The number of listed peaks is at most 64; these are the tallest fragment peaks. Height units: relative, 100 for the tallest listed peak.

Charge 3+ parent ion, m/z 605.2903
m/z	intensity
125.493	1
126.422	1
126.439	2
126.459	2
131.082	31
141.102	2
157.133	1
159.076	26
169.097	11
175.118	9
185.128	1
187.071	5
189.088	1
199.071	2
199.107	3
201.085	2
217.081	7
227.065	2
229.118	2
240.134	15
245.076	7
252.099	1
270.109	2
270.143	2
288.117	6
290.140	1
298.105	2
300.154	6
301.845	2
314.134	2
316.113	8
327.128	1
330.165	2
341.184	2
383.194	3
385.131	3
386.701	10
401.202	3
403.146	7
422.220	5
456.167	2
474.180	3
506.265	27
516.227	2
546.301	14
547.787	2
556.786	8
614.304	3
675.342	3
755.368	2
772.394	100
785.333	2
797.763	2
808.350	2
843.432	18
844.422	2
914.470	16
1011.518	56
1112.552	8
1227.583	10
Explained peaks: 175.118 (y1); 290.140 (y2); 546.301 (y5); 675.342 (y6); 772.394 (y7); 386.701 (y7 2+); 843.432 (y8); 422.220 (y8 2+); 914.470 (y9); 1011.518 (y10); 506.265 (y10 2+); 1112.552 (y11); 556.786 (y11 2+); 1227.583 (y12); 614.304 (y12 2+); 159.076 (b2); 288.117 (b3); 403.146 (b4); 474.180 (b5); 755.368 (y7-NH3); 547.787 (y11-H2O 2+); 270.109 (b3-H2O); 385.131 (b4-H2O); 456.167 (b5-H2O); 785.333 (b8-H2O); 131.082 (a2); 141.102 (int PA-CO); 157.133 (int AL-CO); 169.097 (int PA); 185.128 (int AL); 187.071 (int DA); 189.088 (int DT-CO); 199.071 (int DT-H2O); 199.107 (int TP); 201.085 (int AE); 217.081 (int DT); 227.065 (int ED-H2O); 229.118 (int LD); 240.134 (int PAA); 245.076 (int ED); 270.143 (int TPA); 298.105 (int AED-H2O); 300.154 (int DAL); 314.134 (int DTP); 316.113 (int AED); 330.165 (int LDT); 341.184 (int TPAA); 401.202 (int ALDT)
Hits:
* SAEDALDTPAAPEGAKDR (99%)
Chemical formula: C74H120N22O31; Precursor mass error: +0.0 ppm; Bond coverage: 14 of 17; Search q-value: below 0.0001; Residues whose order the peaks leave open: S1-A2, G14-K16

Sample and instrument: Sample source (organism): Sordaria macrospora. Experimental condition: strain: R19027 (wild type); genotype: wild type; genome: PRJNA391581; material: mycelium; time: 7 days; medium: BMM liquid medium; method: trypsin digestion, pH 8. Peptides were produced with trypsin as the protease.